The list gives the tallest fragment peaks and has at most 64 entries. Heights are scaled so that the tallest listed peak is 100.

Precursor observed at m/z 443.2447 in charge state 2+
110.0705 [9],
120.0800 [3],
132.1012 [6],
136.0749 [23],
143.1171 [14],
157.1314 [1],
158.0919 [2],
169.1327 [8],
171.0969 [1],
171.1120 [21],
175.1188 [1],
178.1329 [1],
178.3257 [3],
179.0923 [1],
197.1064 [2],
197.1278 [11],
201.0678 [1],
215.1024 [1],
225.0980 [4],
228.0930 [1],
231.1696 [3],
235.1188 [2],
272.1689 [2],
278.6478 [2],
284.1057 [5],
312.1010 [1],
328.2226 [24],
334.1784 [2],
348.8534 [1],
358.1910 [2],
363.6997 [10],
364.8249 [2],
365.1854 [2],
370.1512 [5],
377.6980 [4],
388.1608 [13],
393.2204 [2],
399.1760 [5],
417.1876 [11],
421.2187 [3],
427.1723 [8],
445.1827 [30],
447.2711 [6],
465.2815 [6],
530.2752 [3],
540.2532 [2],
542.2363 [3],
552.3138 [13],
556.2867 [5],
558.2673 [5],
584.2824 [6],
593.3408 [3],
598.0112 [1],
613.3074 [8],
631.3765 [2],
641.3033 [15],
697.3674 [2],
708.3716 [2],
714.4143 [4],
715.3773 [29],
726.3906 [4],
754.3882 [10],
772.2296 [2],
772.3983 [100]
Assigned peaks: 132.1012: y1 | 231.1696: y2 | 328.2226: y3 | 465.2815: y4 | 552.3138: y5 | 715.3773: y6 | 358.1910: y6(2+) | 772.3983: y7 | 171.1120: b2 | 334.1784: b3 | 558.2673: b5 | 754.3882: b7 | 377.6980: b7(2+) | 447.2711: y4-H2O | 697.3674: y6-H2O | 540.2532: b5-H2O | 143.1171: a2 | 530.2752: a5 | 726.3906: a7 | 169.1327: internal PV-CO | 197.1278: internal PV | 225.0980: internal SH | 235.1188: internal HP | 370.1512: internal YSH-H2O | 388.1608: internal YSH | 421.2187: internal SHPV | 445.1827: internal GYSH | 110.0705: Imm-H | 136.0749: Imm-Y
Peptide: LGYSHPVL
Confidence: secure
Also possible: none found
Chemical formula: C42H64N10O11
Mass error: -0.9 ppm
Matched intensity: 75%
Peptide ends: one end was not made by the enzyme
Residues whose order the peaks leave open: none

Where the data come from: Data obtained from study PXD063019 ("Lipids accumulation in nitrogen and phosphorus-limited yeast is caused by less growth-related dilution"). Organisms in this study: Yarrowia lipolytica and Rhodotorula toruloides. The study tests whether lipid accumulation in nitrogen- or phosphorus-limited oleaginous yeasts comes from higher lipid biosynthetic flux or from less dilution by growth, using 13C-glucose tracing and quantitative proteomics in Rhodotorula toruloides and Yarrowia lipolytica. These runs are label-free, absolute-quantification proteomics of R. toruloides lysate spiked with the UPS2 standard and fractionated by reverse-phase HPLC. Sample details: strain: IFO0880; material: cells; method: label-free data-dependent acquisition, Orbitrap Fusion Lumos. Proteolysis was carried out with trypsin. Fragmentation technique: HCD.